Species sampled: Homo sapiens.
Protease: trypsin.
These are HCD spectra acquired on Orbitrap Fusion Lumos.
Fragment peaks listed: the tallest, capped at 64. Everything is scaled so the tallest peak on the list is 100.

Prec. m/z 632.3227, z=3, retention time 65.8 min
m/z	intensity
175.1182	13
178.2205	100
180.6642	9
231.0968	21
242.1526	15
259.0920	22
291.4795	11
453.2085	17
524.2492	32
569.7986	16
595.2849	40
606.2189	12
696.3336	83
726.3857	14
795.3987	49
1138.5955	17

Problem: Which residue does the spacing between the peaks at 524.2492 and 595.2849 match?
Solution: They sit 71.0357 apart, and that matches alanine (A) (residue mass 71.0371).

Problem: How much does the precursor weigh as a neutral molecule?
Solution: Neutral mass = 3 × (m/z − 1.00728) = 1893.946 Da.

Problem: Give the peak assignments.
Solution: [(696.3336, "y6"), (795.3987, "y7"), (595.2849, "y5"), (524.2492, "y4"), (259.0920, "b2"), (231.0968, "a2"), (453.2085, "y3"), (1138.5955, "y9"), (569.7986, "y9++"), (242.1526, "internal IQ"), (175.1182, "y1")]

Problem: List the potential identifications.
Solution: EEIQSAVTK[+114.0429]VTAAYDR
Assignment confidence: almost certain, 99%

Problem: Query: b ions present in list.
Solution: b2.